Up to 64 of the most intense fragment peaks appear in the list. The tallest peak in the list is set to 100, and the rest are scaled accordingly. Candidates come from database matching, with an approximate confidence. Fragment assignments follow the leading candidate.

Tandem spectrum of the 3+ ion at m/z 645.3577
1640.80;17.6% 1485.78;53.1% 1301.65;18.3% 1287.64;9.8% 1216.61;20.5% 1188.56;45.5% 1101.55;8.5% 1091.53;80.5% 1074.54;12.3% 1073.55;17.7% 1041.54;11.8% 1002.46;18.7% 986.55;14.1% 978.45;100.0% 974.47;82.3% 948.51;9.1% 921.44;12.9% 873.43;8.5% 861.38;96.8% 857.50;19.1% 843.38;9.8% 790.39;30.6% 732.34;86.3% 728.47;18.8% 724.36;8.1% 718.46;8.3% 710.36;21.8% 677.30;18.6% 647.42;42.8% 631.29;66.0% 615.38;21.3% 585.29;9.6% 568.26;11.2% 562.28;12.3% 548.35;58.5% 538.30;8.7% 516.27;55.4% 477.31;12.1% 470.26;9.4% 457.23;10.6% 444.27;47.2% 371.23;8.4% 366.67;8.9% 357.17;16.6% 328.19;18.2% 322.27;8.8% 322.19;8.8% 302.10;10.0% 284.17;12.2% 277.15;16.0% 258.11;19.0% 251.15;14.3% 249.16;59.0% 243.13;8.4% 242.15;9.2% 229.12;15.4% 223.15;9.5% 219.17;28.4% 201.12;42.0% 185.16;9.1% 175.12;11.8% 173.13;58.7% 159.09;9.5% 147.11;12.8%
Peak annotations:
- y1, 147.11
- a2, 223.15
- b2, 251.15
- b4, 477.31
- b5, 548.35
- y5, 615.38
- b6, 647.42
- b7, 718.46
- y6, 728.47
- y7, 857.50
- b9, 948.51
- y8, 986.55
- y10, 1216.61
- y11, 1287.64
Proposed sequence: HILLAVAN(deam)DEELNQLLK
Confidence in the match: secure, 98%
Modified residues: deamidation on N8 | Calculated mass: 1933.0520 Da | Mass error: -0.4 ppm | Share of listed intensity explained: 17% | Precursor neutral mass: 1933.051 Da

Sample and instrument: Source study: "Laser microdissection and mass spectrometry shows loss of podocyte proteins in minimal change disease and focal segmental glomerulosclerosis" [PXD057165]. Derived from Homo sapiens. Recorded for this sample: material: kidney glomeruli (laser-microdissected, FFPE biopsy); clinical group: membranous nephropathy. Digestion of the proteins employed trypsin. Source instrument: Q Exactive.